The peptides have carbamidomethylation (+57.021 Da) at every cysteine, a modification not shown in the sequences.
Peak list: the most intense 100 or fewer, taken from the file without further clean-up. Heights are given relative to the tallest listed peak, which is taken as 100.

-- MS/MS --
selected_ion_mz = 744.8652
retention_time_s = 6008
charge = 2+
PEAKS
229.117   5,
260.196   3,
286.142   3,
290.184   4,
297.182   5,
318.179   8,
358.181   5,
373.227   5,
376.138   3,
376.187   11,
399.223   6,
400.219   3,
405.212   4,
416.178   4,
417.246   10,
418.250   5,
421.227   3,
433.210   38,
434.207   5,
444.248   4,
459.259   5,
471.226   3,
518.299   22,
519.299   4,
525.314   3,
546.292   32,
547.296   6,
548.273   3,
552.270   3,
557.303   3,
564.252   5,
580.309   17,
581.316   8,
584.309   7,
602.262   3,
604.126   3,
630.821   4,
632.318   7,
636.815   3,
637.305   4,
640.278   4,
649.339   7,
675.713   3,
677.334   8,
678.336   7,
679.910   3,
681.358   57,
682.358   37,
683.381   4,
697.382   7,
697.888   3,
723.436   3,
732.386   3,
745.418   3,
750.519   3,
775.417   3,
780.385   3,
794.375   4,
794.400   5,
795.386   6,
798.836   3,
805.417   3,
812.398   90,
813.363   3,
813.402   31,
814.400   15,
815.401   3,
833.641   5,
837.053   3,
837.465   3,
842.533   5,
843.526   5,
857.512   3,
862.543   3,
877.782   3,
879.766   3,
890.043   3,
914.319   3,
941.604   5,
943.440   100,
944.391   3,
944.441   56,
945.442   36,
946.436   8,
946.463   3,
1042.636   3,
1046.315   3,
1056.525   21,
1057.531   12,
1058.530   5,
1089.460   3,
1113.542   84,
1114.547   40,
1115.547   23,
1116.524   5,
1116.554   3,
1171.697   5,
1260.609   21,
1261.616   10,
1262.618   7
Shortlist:
#1 DLFGLMMTYLER, probability 0.99
Molecular formula: C67H105N15O19S2
Calculated monoisotopic mass: 1487.7153 Da
Mass error: +0.4 ppm
Matched intensity: 78%
Cleavages seen: 8 of 11
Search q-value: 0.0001
Neutral mass: 1487.716 Da
Peak labels: 229.117 b2+, 318.179 int LFG, 358.181 b3-H2O+, 376.187 b3+, 400.219 y3-NH3+, 405.212 a4+, 417.246 y3+, 418.250 y3+ isotope, 433.210 b4+, 518.299 a5+, 519.299 a5+ isotope, 546.292 b5+, 547.296 b5+ isotope, 548.273 y9-H2O++, 580.309 y4+, 581.316 y4+ isotope, 649.339 a6+, 677.334 b6+, 681.358 y5+, 682.358 y5+ isotope, 812.398 y6+, 813.402 y6+ isotope, 814.400 y6+ 2nd isotope, 815.401 y6+ 3rd isotope, 943.440 y7+, 944.441 y7+ isotope, 945.442 y7+ 2nd isotope, 1056.525 y8+, 1057.531 y8+ isotope, 1058.530 y8+ 2nd isotope, 1113.542 y9+, 1114.547 y9+ isotope, 1115.547 y9+ 2nd isotope, 1116.554 y9+ 3rd isotope, 1260.609 y10+, 1261.616 y10+ isotope, 1262.618 y10+ 2nd isotope

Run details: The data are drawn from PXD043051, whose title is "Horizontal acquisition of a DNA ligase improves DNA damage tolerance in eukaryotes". The sample was obtained from Adineta vaga. Recorded for this sample: material: whole animal soluble protein extract. Protease: trypsin. For these measurements the instrument was timsTOF Pro.